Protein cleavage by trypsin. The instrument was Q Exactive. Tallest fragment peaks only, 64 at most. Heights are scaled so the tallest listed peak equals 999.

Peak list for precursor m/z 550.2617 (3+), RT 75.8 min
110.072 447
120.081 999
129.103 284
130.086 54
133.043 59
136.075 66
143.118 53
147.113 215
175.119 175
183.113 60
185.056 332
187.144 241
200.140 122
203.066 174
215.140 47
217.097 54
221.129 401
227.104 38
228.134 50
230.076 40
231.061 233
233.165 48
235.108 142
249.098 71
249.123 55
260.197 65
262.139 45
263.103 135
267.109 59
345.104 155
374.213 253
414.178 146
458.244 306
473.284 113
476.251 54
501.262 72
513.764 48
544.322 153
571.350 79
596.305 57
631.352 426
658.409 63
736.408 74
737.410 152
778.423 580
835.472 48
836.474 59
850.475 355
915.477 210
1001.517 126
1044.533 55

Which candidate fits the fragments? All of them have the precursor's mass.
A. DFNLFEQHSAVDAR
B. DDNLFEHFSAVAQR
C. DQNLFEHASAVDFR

(B)
A count of matched b and y ions gives 2 for A, 12 for B and 1 for C.

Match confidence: high
Fragment ions: 110.072 imm(H); 120.081 imm(F); 175.119 y1; 200.140 int. NL-CO; 203.066 a2; 217.097 int. FS-H2O; 228.134 int. NL; 230.076 int. DN; 231.061 b2; 235.108 int. FS; 249.098 int. EH-H2O; 267.109 int. EH; 345.104 b3; 374.213 y3; 414.178 int. FEH; 458.244 y8^2; 473.284 y4; 513.764 y9-H2O^2; 544.322 y5; 596.305 y10^2; 631.352 y6; 778.423 y7; 915.477 y8; 1044.533 y9